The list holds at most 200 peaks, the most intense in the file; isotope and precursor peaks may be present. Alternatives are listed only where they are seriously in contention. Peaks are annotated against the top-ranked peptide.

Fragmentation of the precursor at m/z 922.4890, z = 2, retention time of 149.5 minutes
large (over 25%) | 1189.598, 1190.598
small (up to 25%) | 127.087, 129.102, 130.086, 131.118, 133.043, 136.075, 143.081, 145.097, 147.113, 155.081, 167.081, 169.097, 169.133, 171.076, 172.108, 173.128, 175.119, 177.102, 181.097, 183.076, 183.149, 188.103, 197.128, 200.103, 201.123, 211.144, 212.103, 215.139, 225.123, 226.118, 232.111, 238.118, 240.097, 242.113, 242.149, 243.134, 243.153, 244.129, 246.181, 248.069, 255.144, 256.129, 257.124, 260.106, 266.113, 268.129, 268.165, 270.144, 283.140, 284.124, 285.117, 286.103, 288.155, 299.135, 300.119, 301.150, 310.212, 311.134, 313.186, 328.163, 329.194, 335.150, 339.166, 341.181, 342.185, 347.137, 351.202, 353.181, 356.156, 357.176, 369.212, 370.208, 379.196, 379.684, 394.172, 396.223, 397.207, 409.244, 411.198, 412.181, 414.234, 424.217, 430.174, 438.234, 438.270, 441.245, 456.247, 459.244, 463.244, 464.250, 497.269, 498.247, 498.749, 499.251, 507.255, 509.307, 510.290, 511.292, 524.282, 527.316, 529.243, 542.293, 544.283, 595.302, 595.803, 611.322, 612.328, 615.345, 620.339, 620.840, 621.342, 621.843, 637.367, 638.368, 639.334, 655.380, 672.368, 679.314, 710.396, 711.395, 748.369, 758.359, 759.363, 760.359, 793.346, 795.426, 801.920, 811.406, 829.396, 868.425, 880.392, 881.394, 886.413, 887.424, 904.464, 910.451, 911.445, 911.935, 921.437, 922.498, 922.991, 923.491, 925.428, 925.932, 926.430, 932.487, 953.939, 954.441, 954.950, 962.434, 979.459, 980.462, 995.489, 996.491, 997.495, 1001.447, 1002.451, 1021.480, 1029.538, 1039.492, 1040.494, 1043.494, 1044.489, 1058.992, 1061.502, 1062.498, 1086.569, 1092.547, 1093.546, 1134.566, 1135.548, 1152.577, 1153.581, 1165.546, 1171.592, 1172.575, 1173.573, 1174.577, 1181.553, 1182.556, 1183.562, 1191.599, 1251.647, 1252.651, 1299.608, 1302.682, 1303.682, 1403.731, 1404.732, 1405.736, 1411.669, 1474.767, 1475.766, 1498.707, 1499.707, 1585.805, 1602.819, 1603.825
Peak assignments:
  147.11 y1 +K
  463.24 y3 +C(+57.02)R
  679.31 y5 +TD
  880.39 y7 +SN
  979.46 y8 +V
  1092.55 y9 +I
  1189.60 y10 +P
  595.30 y10^2
  1302.68 y11 +L
  1403.73 y12 +T
  1474.77 y13 +A
  1602.82 y14 +Q
  801.92 y14^2
  242.15 b2 +LQ
  370.21 b3 +Q
  441.25 b4 +A
  542.29 b5 +T
  655.38 b6 +L
  129.10 y1-H2O
  130.09 y1-NH3
  962.43 y8-NH3
  1171.59 y10-H2O
  1172.58 y10-NH3
  1585.81 y14-NH3
  225.12 b2-NH3
  353.18 b3-NH3
  424.22 b4-NH3
  524.28 b5-H2O
  637.37 b6-H2O
  283.14 internal QAT-H2O
  301.15 internal QAT
  310.21 internal PIV
  328.16 internal QQA
  414.23 internal QATL
  133.04 immonium C(cam)
  243.15 b2 13C
  464.25 y3 13C
  595.80 y10^2 13C
  638.37 b6-H2O 13C
  881.39 y7 13C
  980.46 y8 13C
  1093.55 y9 13C
  1173.57 y10-NH3 13C
  1174.58 y10-NH3 13C2
  1190.60 y10 13C
  1191.60 y10 13C2
  1303.68 y11 13C
  1404.73 y12 13C
  1405.74 y12 13C2
  1475.77 y13 13C
  1603.83 y14 13C
Peptide matches: {"LQQATLPIVSNTDC(+57.02)RK": "99%"}
Modifications: carbamidomethylation on C14
Protein match: Chymotrypsinogen B (P00767)
Protein's organism: Bos taurus

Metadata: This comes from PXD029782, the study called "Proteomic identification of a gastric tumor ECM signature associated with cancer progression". The sample was obtained from Homo sapiens. Conditions of this sample: material: normal distant gastric mucosa ECM (decellularized); clinical group: gastric adenocarcinoma patient. Digestion of the proteins employed trypsin. The measurements used Q Exactive as the mass spectrometer and HCD for fragmentation.